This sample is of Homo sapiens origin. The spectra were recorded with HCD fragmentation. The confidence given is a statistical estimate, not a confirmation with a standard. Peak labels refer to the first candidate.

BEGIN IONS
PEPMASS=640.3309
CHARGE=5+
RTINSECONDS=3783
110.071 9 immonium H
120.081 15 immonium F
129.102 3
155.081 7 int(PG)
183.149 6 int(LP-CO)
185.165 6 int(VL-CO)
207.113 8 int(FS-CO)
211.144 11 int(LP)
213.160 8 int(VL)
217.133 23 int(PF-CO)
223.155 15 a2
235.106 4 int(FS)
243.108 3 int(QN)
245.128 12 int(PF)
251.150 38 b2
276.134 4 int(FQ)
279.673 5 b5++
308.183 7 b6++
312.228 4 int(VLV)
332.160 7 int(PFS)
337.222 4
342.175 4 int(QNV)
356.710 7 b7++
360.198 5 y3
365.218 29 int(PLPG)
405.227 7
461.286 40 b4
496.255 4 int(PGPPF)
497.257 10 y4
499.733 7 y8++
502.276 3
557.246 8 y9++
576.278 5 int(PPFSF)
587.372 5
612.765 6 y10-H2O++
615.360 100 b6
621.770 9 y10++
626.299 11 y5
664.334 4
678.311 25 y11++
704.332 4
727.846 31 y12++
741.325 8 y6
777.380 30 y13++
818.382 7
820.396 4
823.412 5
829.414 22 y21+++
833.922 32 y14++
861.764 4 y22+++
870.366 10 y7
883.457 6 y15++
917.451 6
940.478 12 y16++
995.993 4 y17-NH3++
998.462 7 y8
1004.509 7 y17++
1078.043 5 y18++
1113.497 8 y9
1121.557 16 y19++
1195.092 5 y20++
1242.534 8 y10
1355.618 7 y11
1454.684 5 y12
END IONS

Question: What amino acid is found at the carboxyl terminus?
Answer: R, arginine.

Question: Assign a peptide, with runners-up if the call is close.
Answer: {"HLPLPGPPFSFQNVLVVLEDKEDEHNAR": "99%"}

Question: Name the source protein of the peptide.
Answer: KN motif and ankyrin repeat domain-containing protein 4 (KANK4, Q5T7N3), residues 244 to 271.

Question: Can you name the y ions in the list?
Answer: y3, y4, y5, y6, y7, y8, y9, y10, y11, y12, y13, y14, y15, y16, y17, y18, y19, y20, y21 and y22.